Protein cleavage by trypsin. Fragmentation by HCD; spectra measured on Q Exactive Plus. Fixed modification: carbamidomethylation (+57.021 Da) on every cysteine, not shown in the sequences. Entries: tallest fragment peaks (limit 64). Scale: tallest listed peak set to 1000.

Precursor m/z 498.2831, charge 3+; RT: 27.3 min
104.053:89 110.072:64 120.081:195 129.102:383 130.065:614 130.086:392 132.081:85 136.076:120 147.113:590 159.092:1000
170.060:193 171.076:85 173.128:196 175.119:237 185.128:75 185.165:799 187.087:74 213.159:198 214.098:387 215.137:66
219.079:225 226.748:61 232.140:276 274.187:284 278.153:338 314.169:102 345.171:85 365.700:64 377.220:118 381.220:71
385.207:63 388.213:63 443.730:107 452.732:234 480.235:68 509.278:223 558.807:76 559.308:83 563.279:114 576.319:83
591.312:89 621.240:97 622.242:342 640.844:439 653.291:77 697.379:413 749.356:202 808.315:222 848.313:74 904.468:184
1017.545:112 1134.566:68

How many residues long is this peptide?
Number of residues: 13.

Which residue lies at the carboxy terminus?
Lysine [K].

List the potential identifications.
* VLEGRPHIVDVMK (0.98)

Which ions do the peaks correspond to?
immonium M (104.053) | immonium H (110.072) | y1-H2O (129.102) | y1-NH3 (130.086) | y1 (147.113) | a2 (185.165) | b2 (213.159) | y2 (278.153) | int. VDV (314.169) | y3 (377.220) | b4-H2O (381.220) | b10++ (558.807) | b10++ iso1 (559.308) | y10++ (576.319) | y5 (591.312) | y11++ (640.844) | y12++ (697.379)

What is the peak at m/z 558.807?
m/z 558.807 is identified as b10++, representing the first 10 residues (VLEGRPHIVD), charge 2+.

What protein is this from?
Carbamoyl phosphate synthase large chain (carB, Q9A4D6), residues 1020 to 1032.

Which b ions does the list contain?
b2 and b10.